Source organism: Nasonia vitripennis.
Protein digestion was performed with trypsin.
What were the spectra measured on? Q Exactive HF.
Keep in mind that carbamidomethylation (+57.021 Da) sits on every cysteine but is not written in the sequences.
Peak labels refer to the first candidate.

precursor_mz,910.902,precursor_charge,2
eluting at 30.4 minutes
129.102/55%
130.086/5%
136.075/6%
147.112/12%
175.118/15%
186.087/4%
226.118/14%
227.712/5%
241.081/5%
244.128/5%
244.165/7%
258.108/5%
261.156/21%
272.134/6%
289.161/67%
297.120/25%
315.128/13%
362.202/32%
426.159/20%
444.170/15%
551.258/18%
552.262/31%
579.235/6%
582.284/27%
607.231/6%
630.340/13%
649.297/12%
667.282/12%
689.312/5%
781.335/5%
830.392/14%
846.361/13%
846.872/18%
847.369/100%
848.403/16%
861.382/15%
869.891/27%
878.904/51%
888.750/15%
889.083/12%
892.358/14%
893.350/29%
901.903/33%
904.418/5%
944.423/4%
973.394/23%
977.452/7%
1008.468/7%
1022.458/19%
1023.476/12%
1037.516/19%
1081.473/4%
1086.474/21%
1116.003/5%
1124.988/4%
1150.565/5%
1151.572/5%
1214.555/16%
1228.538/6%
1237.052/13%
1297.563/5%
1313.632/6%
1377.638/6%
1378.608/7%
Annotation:
129.10 y_1-H2O
130.09 y_1-NH3
136.08 immonium Y
147.11 y_1
244.13 y_2-NH3
261.16 y_2
297.12 b_3-H2O
315.13 b_3
362.20 y_3
426.16 b_4-H2O
444.17 b_4
579.24 a_5
582.28 y_5
607.23 b_5
689.31 y_11 2+
830.39 b_7-H2O
848.40 b_7
878.90 precursor-CH4SO 2+
901.90 precursor-H2O 2+
973.39 y_8
977.45 b_8
1086.47 y_9
1150.57 y_10-CH4SO
1151.57 y_10-CH4SO iso1
1214.56 y_10
1313.63 y_11-CH4SO
1377.64 y_11
Call: EGQEYKIEM[Oxidation]DGYTNK
Confidence: 99%
Other candidates: -
Mods: oxidation on M9 | Chemical formula: C77H117N19O30S | Calculated monoisotopic mass: 1819.7934 Da | Intensity explained: 44% | Bonds covered: 10 of 14 | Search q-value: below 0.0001 | From protein: Uncharacterized protein (100118565, A0A7M6UW47)